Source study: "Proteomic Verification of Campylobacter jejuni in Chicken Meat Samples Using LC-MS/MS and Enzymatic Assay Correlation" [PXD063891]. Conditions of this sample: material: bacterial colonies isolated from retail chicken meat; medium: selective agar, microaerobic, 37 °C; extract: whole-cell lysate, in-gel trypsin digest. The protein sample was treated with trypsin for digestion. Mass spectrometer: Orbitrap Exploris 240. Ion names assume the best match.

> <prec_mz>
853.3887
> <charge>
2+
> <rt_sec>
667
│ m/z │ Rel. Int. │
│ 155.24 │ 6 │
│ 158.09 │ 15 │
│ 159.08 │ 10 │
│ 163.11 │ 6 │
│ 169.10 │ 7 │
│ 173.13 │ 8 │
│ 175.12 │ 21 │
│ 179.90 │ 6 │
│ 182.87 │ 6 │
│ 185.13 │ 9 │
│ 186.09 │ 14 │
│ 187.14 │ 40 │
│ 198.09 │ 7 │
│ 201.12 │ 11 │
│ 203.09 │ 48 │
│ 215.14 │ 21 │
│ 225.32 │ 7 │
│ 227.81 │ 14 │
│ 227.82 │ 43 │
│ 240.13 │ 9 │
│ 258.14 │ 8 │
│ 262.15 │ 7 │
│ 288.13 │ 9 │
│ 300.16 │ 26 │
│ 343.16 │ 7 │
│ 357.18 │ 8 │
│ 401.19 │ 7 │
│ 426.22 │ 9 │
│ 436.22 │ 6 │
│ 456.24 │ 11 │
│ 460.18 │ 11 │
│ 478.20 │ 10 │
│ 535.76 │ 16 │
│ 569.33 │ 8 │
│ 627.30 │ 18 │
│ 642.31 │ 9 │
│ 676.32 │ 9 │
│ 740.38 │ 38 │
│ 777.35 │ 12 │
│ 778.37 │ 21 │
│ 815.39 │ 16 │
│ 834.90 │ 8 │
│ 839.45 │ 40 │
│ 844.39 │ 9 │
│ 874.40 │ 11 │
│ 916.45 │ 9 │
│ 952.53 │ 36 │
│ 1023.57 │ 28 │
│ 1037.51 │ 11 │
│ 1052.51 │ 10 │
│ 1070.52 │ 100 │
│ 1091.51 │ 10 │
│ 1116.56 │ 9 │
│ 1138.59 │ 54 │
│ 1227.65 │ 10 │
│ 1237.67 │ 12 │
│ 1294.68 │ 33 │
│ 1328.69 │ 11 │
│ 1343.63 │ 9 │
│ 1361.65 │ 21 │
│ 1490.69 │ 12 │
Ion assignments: 815.39 [y7]; 916.45 [y8]; 1070.52 [y10]; 535.76 [y10^2]; 1343.63 [y13]; 159.08 [b2]; 258.14 [y2-H2O]; 1052.51 [y10-H2O]; 288.13 [b3-H2O]; 844.39 [precursor-H2O^2]
Suggested sequence: ASFGTGDPGTGSFFTEK (confidence 0.90)
Elemental formula: C76H108N18O27
Explained intensity: 19%
Backbone bonds with an ion: 5 of 16
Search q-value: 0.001
Neutral mass: 1704.763 Da
Order not shown by the fragments: A1-S2, F3-G4, T5-D7, P8-G9, G11-K17